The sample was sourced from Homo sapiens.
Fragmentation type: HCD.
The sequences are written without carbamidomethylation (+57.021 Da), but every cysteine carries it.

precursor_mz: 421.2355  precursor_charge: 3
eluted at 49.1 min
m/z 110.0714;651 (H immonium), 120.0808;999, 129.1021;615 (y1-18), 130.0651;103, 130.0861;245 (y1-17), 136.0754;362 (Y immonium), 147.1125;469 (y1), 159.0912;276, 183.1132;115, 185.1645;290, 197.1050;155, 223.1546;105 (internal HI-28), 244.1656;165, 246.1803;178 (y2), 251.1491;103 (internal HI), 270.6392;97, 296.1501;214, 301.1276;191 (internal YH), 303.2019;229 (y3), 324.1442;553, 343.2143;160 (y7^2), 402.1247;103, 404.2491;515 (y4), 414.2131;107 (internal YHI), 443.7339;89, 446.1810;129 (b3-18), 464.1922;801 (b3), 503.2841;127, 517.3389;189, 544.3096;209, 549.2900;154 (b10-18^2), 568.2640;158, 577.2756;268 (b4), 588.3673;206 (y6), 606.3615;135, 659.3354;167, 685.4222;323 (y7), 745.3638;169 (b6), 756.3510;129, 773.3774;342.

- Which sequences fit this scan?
  YYHIPALTGVK
Conf.: 0.99

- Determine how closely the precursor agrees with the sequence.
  -1.6 ppm, based on a calculated m/z of 421.2362.

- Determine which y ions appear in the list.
  y1, y2, y3, y4, y6 and y7.

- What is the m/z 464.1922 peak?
  Ion b3 is the peak at m/z 464.1922: the first 3 residues (YYH), charge 1+.